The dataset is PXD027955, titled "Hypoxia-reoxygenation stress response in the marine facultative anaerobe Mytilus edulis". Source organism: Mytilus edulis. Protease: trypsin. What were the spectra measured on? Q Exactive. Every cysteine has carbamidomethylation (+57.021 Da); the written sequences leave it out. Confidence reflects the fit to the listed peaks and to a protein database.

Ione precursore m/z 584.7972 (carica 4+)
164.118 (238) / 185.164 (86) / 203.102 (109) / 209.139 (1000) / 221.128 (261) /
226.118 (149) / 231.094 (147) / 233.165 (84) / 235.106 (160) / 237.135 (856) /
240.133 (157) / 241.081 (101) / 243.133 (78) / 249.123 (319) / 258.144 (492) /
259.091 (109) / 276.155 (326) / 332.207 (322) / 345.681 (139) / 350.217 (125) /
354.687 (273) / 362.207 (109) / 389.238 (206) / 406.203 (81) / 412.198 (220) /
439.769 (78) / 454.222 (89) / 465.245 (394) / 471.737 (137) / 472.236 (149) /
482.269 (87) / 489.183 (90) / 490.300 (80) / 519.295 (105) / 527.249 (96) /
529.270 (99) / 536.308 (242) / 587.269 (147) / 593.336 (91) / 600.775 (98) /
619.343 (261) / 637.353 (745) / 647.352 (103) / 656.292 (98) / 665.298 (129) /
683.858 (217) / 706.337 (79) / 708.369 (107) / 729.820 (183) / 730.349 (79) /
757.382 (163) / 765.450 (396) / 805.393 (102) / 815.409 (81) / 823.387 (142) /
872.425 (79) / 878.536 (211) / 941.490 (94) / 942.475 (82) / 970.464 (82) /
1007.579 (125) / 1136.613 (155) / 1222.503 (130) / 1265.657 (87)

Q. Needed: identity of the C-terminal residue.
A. Lysine, symbol K.

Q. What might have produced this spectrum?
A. HVLDKDDFTEEELKTFIEK - 0.99

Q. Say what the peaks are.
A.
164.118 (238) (?) / 185.164 (86) (?) / 203.102 (109) (?) / 209.139 (1000) (a2) / 221.128 (261) (int(FT-CO)) /
226.118 (149) (?) / 231.094 (147) (?) / 233.165 (84) (?) / 235.106 (160) (?) / 237.135 (856) (b2) /
240.133 (157) (?) / 241.081 (101) (int(EE-H2O)) / 243.133 (78) (int(EL)) / 249.123 (319) (int(FT)) / 258.144 (492) (y2-H2O) /
259.091 (109) (int(EE)) / 276.155 (326) (y2) / 332.207 (322) (b3-H2O) / 345.681 (139) (b6-H2O++) / 350.217 (125) (b3) /
354.687 (273) (b6++) / 362.207 (109) (int(TFI)) / 389.238 (206) (y3) / 406.203 (81) (?) / 412.198 (220) (b7++) /
439.769 (78) (y7++) / 454.222 (89) (?) / 465.245 (394) (b4) / 471.737 (137) (?) / 472.236 (149) (int(LDKD)) /
482.269 (87) (?) / 489.183 (90) (int(TEEE)) / 490.300 (80) (int(LKTF)) / 519.295 (105) (?) / 527.249 (96) (b9-H2O++) /
529.270 (99) (?) / 536.308 (242) (y4) / 587.269 (147) (?) / 593.336 (91) (b5) / 600.775 (98) (b10++) /
619.343 (261) (y5-H2O) / 637.353 (745) (y5) / 647.352 (103) (?) / 656.292 (98) (b11-H2O++) / 665.298 (129) (b11++) /
683.858 (217) (y11++) / 706.337 (79) (?) / 708.369 (107) (b6) / 729.820 (183) (b12++) / 730.349 (79) (?) /
757.382 (163) (y12++) / 765.450 (396) (y6) / 805.393 (102) (b7-H2O) / 815.409 (81) (?) / 823.387 (142) (b7) /
872.425 (79) (y14++) / 878.536 (211) (y7) / 941.490 (94) (?) / 942.475 (82) (?) / 970.464 (82) (b8) /
1007.579 (125) (y8) / 1136.613 (155) (y9) / 1222.503 (130) (?) / 1265.657 (87) (y10)

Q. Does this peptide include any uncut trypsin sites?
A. Count: 2. Location: after K5 and K14.

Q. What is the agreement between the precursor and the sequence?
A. +0.6 ppm, based on a calculated m/z of 584.7969.